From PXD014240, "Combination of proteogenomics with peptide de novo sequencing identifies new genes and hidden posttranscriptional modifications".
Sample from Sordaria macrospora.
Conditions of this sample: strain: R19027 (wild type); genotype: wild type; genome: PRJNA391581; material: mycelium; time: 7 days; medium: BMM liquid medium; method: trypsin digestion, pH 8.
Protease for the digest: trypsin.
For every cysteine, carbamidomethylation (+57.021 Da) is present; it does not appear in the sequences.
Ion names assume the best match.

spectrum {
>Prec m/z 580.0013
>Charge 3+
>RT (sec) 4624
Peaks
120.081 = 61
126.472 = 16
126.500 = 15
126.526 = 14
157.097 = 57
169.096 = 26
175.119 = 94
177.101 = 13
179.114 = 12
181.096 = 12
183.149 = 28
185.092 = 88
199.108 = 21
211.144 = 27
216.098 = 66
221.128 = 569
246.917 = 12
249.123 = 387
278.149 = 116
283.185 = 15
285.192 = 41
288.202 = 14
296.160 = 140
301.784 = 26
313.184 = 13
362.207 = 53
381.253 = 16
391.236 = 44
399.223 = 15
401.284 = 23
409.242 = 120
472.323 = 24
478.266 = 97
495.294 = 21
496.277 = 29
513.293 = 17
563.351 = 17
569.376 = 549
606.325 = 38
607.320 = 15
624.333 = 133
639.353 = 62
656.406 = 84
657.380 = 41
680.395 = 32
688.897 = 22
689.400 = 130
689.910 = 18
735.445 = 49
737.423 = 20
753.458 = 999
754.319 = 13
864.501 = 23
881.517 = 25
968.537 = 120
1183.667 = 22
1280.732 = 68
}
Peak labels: {"y1 +R": 175.12, "y2 +L": 288.20, "y3 +L": 401.28, "y4 +A": 472.32, "y5 +P": 569.38, "y5²⁺": 285.19, "y6 +S": 656.41, "y7 +P": 753.46, "y8 +Q": 881.52, "y13²⁺": 688.90, "b2 +TF": 249.12, "b3 +L": 362.21, "y7-H2O": 735.45, "y8-NH3": 864.50, "b6-H2O": 639.35, "a2": 221.13, "internal-PS-CO": 157.10, "internal-PA": 169.10, "internal-PT-H2O": 181.10, "internal-LP-CO": 183.15, "internal-PS": 185.09, "internal-PT": 199.11, "internal-LP": 211.14, "internal-SQ": 216.10, "internal-PPT-H2O": 278.15, "internal-PPT": 296.16, "internal-PTLS": 399.22, "internal-LPPT": 409.24, "internal-PPTLS": 496.28, "internal-PPTLSQ": 624.33, "immonium F": 120.08}
Putative peptide: TFLPPTLSQPSPALLR
ID confidence: 0.99
Formula: C81H132N20O22; Monoisotopic mass: 1736.9825 Da; Share of listed intensity explained: 82%; Bonds covered: 10 of 15; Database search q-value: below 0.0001; Source protein: phosphoserine transaminase (SMACR_04494, A0A8S9A163); Location: 264-279; Measured neutral mass: 1736.982 Da